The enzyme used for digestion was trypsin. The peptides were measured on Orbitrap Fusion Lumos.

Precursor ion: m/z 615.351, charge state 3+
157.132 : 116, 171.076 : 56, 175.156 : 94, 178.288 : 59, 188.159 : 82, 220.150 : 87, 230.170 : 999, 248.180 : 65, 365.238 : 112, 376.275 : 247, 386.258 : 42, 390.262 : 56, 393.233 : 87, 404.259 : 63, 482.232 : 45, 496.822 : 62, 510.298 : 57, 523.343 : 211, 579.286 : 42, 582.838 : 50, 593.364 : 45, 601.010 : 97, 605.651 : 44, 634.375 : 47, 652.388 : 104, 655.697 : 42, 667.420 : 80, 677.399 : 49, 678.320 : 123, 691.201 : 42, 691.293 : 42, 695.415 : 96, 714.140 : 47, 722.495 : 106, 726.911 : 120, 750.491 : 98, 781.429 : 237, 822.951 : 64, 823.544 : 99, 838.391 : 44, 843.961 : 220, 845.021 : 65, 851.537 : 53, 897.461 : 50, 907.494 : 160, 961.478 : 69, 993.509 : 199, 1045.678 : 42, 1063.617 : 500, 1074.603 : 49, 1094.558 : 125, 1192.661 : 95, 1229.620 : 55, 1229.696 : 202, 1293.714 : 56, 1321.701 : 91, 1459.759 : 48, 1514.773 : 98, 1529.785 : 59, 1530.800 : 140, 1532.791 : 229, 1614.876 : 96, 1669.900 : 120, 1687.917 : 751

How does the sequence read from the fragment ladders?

Neutral mass 1843.031 Da (precursor m/z 615.351, 3+).

y ladder as read from the C-terminus, with water plus a proton (19.018) as the base:
y1 376.275: +357.257 = K(+229.16)
y2 523.343: +147.068 = F
y3 652.388: +129.045 = E
y4 781.429: +129.041 = E
y6 993.509: +212.080 = a gap that may be D + P (this step gives no order)
y7 1094.558: +101.049 = T
Going from the last y ion to the whole peptide (MH+): 749.48 = a gap that may be K(+229.16) + Y, after taking off the terminal +229.16 (this step gives no order)

b fragments, read from the N-terminus, starting with one proton (1.007):
b1 393.233: +392.226 = Y with the terminal +229.16
b2 750.491: +357.258 = K(+229.16)
b3 851.537: +101.046 = T
b5 1063.617: +212.080 = a gap that may be D + P (this step gives no order)
b6 1192.661: +129.044 = E
b7 1321.701: +129.040 = E
The gap from the last b ion to the whole peptide (MH+, less water) is 504.33, which corresponds to a gap that may be F + K(+229.16) (this step gives no order)

Putting the steps together: [TMT6plex]-YK[TMT6plex]T(212.080 Da)EEFK[TMT6plex]. This is not a full sequence.

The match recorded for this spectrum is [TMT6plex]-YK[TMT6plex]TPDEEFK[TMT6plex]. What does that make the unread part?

212.080 Da is PD, whose residues add up to 212.080.
The whole peptide comes to 1843.034 Da, against 1843.031 measured.

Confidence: 0.99
Ions assigned:
m/z 230.17: intact tag
m/z 1063.62: b5
m/z 376.28: y1
m/z 781.43: y4
m/z 523.34: y2
m/z 993.51: y6
m/z 1094.56: y7
m/z 365.24: a1
m/z 722.50: a2
m/z 652.39: y3
m/z 823.54: a3
m/z 750.49: b2
m/z 1192.66: b6
m/z 1321.70: b7
m/z 393.23: b1
m/z 1293.71: a7
m/z 851.54: b3
m/z 634.38: y3-H2O